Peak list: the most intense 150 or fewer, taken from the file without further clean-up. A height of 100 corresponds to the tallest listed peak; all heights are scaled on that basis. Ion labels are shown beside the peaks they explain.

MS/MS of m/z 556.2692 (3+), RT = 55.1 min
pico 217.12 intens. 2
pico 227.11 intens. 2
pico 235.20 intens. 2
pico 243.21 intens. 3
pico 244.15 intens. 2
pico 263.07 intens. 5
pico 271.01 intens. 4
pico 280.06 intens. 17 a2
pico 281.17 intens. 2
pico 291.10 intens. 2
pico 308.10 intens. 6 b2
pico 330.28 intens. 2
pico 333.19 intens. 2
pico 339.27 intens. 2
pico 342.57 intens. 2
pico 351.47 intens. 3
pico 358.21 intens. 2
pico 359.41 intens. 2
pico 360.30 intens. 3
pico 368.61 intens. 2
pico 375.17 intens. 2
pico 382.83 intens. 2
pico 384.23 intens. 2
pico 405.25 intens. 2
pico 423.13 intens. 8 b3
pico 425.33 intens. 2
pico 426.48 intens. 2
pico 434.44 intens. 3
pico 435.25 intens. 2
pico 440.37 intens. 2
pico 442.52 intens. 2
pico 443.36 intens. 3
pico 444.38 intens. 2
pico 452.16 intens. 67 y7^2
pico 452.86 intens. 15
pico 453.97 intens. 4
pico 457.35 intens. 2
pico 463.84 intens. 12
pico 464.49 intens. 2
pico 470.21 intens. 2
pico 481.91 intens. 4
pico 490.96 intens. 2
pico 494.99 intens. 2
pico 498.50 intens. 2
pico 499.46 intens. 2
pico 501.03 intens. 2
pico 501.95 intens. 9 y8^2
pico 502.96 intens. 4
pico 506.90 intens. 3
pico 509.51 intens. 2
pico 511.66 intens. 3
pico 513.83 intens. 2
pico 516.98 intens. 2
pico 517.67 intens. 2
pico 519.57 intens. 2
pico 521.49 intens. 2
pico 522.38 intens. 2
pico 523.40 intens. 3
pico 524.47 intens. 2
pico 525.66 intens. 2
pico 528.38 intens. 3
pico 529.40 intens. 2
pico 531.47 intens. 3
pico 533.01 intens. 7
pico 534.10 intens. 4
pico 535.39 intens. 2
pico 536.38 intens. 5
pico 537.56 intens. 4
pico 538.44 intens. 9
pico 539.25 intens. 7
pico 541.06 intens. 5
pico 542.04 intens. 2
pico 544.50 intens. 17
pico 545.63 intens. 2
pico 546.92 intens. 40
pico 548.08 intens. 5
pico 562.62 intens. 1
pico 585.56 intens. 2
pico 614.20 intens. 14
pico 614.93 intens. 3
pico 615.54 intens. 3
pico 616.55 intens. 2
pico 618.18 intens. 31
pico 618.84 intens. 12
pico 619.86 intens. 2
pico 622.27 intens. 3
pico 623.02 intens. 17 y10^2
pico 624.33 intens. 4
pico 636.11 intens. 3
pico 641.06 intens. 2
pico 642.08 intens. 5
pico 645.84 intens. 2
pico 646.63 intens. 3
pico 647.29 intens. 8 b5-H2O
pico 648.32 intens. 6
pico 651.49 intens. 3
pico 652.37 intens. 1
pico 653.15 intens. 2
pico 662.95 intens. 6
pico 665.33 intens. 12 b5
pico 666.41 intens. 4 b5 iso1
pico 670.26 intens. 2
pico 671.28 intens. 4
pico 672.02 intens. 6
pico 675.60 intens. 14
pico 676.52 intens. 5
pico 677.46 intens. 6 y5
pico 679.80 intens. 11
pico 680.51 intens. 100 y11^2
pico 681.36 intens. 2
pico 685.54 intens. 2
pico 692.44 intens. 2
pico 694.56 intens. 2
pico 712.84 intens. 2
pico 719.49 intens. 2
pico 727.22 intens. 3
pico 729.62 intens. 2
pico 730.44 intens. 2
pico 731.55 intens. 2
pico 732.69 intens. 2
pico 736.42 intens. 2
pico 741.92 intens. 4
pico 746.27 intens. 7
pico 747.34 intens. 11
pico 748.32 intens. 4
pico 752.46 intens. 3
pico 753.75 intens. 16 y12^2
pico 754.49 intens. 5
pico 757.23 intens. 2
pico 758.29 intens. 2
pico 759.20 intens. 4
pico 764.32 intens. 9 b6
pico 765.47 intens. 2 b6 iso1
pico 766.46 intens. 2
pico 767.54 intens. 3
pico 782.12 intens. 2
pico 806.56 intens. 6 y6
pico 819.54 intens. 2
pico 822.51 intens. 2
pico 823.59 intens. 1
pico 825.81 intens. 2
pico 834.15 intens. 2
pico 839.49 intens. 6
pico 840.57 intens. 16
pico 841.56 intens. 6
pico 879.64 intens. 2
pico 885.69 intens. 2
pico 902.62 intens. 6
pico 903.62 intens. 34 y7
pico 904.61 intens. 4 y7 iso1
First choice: C(+57.02)FDQNVPEEINR(+10.01)K(+8.01)
Match probability: 99%
Modifications: carbamidomethylation on C1, a heavy SILAC label on R12 and a heavy SILAC label on K13 | Cleavages seen: 7 of 12 | Protein: Capsular polysaccharide synthesis enzyme CapG (capG, A0A0H3K5M7) | Position in protein: 123-135 | Taxon: Staphylococcus aureus | Observed mass: 1665.786 Da

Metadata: Origin (species): Staphylococcus aureus subsp. aureus str. Newman. The study examines how a T-box riboswitch and RNase III/RNase J-mediated RNA decay control the methionine biosynthesis operon metICFE-mdh in Staphylococcus aureus. For proteomics, bacteria grown in chemically defined medium without methionine were given methionine and sampled over time, both for label-free protein quantification and for protein half-life determination by a SILAC-style heavy/light arginine and lysine medium switch. Proteolysis: trypsin. The peptide ions were fragmented by CID. MS2 resolution: low (0.5 m/z tolerance).